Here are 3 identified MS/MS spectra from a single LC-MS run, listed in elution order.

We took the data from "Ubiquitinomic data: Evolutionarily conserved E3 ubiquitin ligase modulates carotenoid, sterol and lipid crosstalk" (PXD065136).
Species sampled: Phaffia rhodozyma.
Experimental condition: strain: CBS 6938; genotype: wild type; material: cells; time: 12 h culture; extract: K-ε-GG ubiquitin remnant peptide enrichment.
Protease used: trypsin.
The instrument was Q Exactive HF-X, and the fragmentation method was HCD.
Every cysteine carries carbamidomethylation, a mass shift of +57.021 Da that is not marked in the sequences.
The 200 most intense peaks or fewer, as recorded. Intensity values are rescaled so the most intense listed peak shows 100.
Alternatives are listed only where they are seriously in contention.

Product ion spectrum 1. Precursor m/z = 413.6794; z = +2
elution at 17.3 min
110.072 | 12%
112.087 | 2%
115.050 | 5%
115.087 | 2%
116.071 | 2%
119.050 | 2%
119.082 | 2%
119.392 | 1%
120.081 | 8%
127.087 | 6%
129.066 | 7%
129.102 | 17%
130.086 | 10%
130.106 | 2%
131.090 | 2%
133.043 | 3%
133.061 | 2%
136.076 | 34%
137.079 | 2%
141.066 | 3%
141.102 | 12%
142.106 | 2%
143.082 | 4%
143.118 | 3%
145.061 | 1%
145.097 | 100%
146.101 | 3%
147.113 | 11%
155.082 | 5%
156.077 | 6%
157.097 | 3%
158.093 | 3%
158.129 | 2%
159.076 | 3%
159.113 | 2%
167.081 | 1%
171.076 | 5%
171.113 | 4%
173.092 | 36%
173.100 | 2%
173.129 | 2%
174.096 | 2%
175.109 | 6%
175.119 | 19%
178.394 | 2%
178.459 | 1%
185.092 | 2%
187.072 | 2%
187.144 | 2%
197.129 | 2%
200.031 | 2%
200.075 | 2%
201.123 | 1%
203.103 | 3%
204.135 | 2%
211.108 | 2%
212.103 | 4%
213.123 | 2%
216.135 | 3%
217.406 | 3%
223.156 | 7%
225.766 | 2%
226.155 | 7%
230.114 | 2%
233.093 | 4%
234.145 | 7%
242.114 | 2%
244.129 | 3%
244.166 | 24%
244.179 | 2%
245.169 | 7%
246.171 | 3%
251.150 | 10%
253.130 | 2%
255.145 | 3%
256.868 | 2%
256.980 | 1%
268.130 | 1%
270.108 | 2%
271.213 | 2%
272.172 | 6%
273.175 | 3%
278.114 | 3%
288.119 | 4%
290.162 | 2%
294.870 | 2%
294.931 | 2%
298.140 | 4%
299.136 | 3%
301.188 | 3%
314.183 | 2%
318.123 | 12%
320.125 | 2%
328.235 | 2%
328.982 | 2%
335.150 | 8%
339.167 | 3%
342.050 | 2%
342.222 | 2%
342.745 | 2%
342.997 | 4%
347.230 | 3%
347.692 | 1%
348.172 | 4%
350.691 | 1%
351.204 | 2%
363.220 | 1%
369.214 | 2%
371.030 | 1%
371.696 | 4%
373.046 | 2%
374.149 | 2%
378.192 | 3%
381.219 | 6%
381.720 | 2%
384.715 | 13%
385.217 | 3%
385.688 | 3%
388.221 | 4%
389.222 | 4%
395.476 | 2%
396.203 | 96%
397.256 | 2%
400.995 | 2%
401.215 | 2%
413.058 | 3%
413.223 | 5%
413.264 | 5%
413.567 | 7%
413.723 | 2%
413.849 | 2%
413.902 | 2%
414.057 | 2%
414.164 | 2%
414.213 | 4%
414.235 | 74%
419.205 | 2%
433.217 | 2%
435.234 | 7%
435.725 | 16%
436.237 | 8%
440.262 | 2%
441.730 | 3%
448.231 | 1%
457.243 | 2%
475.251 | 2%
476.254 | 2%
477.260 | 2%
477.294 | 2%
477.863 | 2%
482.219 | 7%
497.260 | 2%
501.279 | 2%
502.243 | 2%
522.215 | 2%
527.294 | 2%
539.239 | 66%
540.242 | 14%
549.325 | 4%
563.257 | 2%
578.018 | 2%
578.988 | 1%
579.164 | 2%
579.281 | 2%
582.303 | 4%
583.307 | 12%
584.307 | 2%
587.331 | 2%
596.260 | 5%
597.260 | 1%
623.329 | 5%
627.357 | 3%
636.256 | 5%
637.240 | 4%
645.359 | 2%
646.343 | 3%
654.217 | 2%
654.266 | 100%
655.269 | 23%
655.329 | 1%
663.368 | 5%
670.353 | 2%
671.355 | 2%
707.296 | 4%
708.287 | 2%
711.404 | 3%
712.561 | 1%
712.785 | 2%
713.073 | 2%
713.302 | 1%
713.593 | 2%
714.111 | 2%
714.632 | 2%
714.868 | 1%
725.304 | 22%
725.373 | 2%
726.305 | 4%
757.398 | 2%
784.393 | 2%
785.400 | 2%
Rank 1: TADGFCR
Confidence: 99%
Modified residues: only the fixed ones
Chemical formula: C33H51N11O12S
Intensity explained: 38%
Neutral mass: 825.344 Da
Marked peaks: 112.087 (R-17 immonium); 120.081 (F immonium); 133.043 (C(cam) immonium); 145.097 (a2); 146.101 (a2 13C); 155.082 (b2-18); 158.093 (y1-17); 159.076 (internal AD-28); 173.092 (b2); 174.096 (b2 13C); 175.119 (y1); 187.072 (internal AD); 270.108 (b3-18); 288.119 (b3); 318.123 (y2-17); 320.125 (internal DGF); 335.150 (y2); 482.219 (y3); 522.215 (y4-17); 539.239 (y4); 540.242 (y4 13C); 636.256 (y5-18); 637.240 (y5-17); 654.266 (y5); 655.269 (y5 13C); 707.296 (y6-18); 725.304 (y6); 726.305 (y6 13C)

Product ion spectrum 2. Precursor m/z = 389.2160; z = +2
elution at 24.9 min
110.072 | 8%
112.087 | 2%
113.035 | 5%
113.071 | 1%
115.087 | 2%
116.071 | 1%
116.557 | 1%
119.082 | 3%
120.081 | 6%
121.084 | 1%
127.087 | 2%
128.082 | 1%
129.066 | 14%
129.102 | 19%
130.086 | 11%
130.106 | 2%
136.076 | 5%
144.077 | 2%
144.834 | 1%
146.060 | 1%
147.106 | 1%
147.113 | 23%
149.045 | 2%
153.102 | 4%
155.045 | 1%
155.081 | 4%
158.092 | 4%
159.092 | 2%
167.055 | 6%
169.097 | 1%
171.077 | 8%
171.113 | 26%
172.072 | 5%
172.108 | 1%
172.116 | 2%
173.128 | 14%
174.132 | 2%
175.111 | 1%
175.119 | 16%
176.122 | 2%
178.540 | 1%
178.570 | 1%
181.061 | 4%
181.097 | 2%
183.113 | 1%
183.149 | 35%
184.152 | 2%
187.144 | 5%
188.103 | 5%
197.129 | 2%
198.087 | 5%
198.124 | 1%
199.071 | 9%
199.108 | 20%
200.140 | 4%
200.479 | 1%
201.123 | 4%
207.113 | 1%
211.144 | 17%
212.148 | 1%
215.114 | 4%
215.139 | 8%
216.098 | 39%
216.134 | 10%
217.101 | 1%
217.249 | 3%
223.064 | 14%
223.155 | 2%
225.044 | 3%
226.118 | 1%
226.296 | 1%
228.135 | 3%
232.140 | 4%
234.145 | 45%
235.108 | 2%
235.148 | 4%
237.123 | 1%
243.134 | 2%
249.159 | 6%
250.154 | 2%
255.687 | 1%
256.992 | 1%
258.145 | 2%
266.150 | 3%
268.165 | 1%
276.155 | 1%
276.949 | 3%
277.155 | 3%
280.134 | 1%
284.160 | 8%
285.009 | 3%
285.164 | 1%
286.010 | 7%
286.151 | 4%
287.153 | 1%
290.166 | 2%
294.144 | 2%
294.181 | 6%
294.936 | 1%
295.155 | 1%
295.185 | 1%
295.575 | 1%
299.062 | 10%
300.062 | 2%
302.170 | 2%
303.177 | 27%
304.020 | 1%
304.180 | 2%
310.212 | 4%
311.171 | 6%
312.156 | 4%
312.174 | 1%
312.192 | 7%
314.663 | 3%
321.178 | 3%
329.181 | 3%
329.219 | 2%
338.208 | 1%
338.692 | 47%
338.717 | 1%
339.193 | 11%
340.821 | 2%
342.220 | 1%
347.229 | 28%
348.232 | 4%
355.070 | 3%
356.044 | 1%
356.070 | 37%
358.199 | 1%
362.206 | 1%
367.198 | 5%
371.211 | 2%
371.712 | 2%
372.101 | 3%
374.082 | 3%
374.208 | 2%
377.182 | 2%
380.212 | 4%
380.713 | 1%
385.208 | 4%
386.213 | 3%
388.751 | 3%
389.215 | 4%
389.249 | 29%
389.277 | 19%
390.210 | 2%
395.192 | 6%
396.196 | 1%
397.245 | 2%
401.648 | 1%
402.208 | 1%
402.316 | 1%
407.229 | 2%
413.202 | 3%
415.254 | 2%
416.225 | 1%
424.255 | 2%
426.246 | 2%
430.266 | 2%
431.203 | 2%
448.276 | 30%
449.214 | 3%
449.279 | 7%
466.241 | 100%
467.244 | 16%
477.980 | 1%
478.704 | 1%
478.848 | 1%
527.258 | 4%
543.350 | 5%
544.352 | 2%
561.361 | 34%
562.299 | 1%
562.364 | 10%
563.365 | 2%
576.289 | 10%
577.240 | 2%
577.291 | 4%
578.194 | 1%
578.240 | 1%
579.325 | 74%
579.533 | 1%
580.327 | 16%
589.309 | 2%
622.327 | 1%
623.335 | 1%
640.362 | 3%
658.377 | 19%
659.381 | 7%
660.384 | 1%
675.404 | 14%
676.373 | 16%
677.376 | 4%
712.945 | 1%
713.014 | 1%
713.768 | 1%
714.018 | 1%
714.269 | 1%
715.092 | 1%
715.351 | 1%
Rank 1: TPLYAGR
Confidence: 99%
Modified residues: none
Chemical formula: C35H56N10O10
Intensity explained: 34%
Neutral mass: 776.417 Da
Marked peaks: 112.087 (R-17 immonium); 136.076 (Y immonium); 158.092 (y1-17); 171.113 (a2); 172.116 (a2 13C); 175.119 (y1); 176.122 (y1 13C); 181.097 (b2-18); 199.108 (b2); 215.114 (y2-17); 232.140 (y2); 285.164 (y3-18); 286.151 (y3-17); 287.153 (y3-17 13C); 290.166 (y5^2); 294.181 (b3-18); 295.185 (b3-18 13C); 303.177 (y3); 304.180 (y3 13C); 312.192 (b3); 338.692 (y6^2); 339.193 (y6^2 13C); 374.208 (internal PLY); 380.212 (precursor-18^2); 380.713 (precursor-18^2 13C); 389.215 (precursor^2); 449.214 (y4-17); 466.241 (y4); 467.244 (y4 13C); 562.299 (y5-17); 579.325 (y5); 580.327 (y5 13C); 676.373 (y6); 677.376 (y6 13C)

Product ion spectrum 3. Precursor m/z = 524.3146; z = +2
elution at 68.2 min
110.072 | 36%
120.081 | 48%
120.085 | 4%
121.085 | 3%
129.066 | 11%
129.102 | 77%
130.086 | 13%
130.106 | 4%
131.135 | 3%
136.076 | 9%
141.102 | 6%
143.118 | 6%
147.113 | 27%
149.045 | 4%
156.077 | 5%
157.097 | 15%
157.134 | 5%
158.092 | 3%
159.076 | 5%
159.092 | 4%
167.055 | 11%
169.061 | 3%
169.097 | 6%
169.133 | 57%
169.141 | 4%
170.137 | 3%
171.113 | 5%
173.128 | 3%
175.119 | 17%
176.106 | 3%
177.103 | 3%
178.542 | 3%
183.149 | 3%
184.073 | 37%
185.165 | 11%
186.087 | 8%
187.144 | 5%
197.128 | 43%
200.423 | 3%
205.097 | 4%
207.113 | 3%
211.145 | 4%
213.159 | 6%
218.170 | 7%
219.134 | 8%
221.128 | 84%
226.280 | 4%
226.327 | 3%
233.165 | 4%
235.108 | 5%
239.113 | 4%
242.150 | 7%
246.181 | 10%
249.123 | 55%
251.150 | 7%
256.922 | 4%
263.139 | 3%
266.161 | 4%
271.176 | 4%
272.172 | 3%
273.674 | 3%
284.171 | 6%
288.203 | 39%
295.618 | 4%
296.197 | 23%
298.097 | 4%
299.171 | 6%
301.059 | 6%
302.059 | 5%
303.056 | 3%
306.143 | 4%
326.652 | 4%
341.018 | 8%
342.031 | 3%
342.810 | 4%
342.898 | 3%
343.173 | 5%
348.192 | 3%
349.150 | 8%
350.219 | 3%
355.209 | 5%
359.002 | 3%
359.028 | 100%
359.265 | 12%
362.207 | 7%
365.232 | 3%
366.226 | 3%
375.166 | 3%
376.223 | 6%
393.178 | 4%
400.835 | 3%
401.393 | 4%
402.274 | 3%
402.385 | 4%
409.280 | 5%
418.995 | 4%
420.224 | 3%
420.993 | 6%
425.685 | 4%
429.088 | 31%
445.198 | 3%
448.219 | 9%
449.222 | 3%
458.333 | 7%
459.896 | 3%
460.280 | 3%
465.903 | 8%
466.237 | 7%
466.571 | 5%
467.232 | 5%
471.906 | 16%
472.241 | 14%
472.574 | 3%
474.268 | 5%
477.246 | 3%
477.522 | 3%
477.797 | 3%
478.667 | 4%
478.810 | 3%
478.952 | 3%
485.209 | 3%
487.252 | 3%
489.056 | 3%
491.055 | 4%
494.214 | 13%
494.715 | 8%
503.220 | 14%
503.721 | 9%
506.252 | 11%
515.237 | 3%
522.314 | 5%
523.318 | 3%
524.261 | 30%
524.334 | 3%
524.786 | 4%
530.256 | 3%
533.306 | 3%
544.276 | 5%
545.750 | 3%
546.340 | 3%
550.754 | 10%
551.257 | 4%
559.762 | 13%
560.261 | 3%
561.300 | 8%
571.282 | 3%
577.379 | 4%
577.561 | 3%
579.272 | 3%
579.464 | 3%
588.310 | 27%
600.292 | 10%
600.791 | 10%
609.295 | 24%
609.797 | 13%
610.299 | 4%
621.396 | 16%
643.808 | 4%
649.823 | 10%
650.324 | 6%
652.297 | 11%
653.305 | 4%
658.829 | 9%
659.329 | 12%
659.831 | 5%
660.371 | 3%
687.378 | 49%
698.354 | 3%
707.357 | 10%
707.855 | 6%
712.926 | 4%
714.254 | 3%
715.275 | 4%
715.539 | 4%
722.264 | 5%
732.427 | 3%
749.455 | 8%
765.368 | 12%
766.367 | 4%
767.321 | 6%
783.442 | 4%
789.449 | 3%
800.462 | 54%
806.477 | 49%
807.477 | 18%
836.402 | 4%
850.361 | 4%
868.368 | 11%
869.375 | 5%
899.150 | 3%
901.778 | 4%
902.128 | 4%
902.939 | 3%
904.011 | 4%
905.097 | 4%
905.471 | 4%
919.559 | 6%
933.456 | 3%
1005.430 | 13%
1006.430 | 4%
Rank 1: GALGQYVLVK
Confidence: 90%
Modified residues: none
Chemical formula: C49H82N12O13
Intensity explained: 15%
Neutral mass: 1046.615 Da
Marked peaks: 129.066 (b2); 129.102 (y1-18); 130.086 (y1-17); 130.106 (y1-18 13C); 136.076 (Y immonium); 147.113 (y1); 242.150 (b3); 246.181 (y2); 271.176 (a4); 299.171 (b4); 359.265 (y3); 458.333 (y4); 460.280 (y8^2); 621.396 (y5); 732.427 (y6-17); 749.455 (y6); 789.449 (y7-17); 806.477 (y7); 807.477 (y7 13C); 919.559 (y8)
Apparently also in the isolation window: TFIVNADLR/2 at m/z 524.79, with 175.119 (y1); 249.123 (b2); 288.203 (y2); 362.207 (b3); 474.268 (y4); 588.310 (y5); 687.378 (y6); 800.462 (y7)